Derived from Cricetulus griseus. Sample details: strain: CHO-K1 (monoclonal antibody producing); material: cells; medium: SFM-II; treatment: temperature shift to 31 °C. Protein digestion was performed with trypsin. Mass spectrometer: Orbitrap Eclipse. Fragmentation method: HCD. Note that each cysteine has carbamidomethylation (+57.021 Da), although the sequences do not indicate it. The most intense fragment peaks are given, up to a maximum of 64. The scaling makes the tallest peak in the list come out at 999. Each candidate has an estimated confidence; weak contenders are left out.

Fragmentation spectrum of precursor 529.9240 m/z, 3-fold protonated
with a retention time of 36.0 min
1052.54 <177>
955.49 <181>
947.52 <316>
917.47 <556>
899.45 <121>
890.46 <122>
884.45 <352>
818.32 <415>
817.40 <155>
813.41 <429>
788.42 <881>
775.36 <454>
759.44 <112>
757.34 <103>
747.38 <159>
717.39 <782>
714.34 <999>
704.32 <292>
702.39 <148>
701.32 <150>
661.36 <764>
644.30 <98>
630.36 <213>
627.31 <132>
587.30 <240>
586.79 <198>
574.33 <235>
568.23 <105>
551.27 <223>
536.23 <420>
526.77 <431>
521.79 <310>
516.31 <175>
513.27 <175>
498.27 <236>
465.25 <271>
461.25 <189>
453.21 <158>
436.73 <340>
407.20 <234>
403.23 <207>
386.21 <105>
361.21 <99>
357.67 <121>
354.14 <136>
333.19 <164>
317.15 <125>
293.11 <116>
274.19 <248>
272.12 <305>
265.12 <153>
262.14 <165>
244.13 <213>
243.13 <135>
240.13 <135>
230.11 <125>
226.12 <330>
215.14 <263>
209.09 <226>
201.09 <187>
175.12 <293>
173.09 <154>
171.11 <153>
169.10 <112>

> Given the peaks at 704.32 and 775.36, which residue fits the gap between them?
The step is 71.04; alanine (A) has residue mass 71.04 and matches it.

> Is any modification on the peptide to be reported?
No, there is none to report.

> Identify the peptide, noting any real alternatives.
DKYEPAAVSEHVDK - confident, 99%

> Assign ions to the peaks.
{"226.12": "b2-H2O", "240.13": "internal PAA", "244.13": "b2", "262.14": "y2", "317.15": "b5++", "354.14": "internal SEH", "357.67": "y6++", "361.21": "y3", "407.20": "y7++", "453.21": "internal VSEH", "498.27": "y4", "526.77": "y10++", "536.23": "b4", "627.31": "y5", "704.32": "b6", "714.34": "y6", "757.34": "b7-H2O", "775.36": "b7", "813.41": "y7", "884.45": "y8", "955.49": "y9", "1052.54": "y10"}
Probable second peptide in the scan: AAEASNLEVR [z=2] - y1 175.12, b3 272.12, y2 274.19, y3 403.23, y4 516.31, y5 630.36, y6 717.39, y7 788.42, y8 917.47